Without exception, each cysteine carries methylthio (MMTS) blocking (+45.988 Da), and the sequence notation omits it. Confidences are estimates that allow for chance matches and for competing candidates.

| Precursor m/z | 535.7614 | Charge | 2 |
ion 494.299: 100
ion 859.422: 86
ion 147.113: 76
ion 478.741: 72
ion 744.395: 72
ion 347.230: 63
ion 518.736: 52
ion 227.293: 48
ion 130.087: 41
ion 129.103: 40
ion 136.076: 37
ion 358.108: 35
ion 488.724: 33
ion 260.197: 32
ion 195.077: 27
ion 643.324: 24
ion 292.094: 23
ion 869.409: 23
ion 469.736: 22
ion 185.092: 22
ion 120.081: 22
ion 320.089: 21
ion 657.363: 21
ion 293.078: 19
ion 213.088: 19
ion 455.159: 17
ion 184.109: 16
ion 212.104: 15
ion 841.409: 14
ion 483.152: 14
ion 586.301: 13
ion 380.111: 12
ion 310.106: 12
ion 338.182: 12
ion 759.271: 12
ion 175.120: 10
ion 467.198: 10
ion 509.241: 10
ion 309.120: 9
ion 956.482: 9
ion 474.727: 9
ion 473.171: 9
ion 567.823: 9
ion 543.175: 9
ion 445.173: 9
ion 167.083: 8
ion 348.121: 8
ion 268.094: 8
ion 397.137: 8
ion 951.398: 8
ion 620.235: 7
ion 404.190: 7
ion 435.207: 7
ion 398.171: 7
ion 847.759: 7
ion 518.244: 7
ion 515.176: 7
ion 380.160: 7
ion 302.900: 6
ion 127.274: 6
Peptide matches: {"NPDSYFSIK": "50%", "NPDSYFSLK": "50%"}
Ion assignments, taking the likeliest candidate: 147.113: y_1, 260.197: y_2, 347.230: y_3, 494.299: y_4, 657.363: y_5, 744.395: y_6, 859.422: y_7, 956.482: y_8, 478.741: y_8²⁺, 212.104: b_2, 129.103: y_1-H2O, 130.087: y_1-NH3, 841.409: y_7-H2O, 469.736: y_8-H2O²⁺, 195.077: b_2-NH3, 309.120: b_3-H2O, 310.106: b_3-NH3, 397.137: b_4-NH3, 184.109: a_2, 185.092: int. PD-CO, 213.088: int. PD, 380.160: int. SYF-H2O, 398.171: int. SYF, 120.081: imm. F, 136.076: imm. Y

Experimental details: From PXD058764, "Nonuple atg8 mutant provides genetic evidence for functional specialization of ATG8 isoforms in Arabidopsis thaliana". Taxonomy: Arabidopsis thaliana. Enzyme: trypsin. MS/MS on Orbitrap Exploris 480, fragmentation by HCD.